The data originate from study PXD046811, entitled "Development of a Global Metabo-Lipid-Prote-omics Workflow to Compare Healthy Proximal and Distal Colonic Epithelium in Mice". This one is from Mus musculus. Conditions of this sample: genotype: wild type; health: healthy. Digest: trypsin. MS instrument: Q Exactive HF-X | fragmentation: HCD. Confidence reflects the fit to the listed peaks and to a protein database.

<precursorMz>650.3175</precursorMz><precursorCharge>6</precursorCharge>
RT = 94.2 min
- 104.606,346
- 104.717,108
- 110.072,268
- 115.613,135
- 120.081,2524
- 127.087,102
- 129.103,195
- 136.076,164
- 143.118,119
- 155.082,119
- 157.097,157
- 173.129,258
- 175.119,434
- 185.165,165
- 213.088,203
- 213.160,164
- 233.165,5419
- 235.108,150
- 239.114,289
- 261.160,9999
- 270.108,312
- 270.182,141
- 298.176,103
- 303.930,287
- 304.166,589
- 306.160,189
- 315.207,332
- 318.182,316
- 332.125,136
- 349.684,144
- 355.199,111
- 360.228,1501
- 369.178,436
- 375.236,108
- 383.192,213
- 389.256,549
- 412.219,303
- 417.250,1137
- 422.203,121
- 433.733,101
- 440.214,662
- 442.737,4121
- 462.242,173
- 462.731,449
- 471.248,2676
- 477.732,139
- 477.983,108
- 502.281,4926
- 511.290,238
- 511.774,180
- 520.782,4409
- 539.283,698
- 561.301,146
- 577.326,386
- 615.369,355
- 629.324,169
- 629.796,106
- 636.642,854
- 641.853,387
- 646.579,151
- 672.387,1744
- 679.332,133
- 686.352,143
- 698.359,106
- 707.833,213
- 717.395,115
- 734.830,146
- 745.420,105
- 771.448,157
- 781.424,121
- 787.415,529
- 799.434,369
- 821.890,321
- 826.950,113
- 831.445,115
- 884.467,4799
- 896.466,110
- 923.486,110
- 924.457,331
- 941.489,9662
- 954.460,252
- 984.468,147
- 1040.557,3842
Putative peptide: THSDSKPYGPTSVGLDFSLPGMEHVYGIPEHADSLR (good, 90%)
Formula: C172H258N46O56S | Monoisotopic mass: 3895.8476 Da | Error: +3.5 ppm | Intensity explained: 9% | Backbone bonds with an ion: 11 of 35 | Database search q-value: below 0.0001 | From protein: Neutral alpha-glucosidase AB (Ganab, Q8BHN3) | Residues: 232-267 | Organism: Mus musculus | Measured neutral mass: 3895.861 Da
Identified fragments: 110.072 [imm H]; 120.081 [imm F]; 136.076 [imm Y]; 175.119 [y1]; 239.114 [b2]; 349.684 [y6(2+)]; 375.236 [y3]; 462.731 [y8(2+)]; 561.301 [y5]; 629.796 [b12(2+)]; 636.642 [y17(3+)]; 679.332 [b13(2+)]; 698.359 [y6]; 707.833 [b14(2+)]; 821.890 [b16(2+)]; 924.457 [y8]; 954.460 [y17(2+)]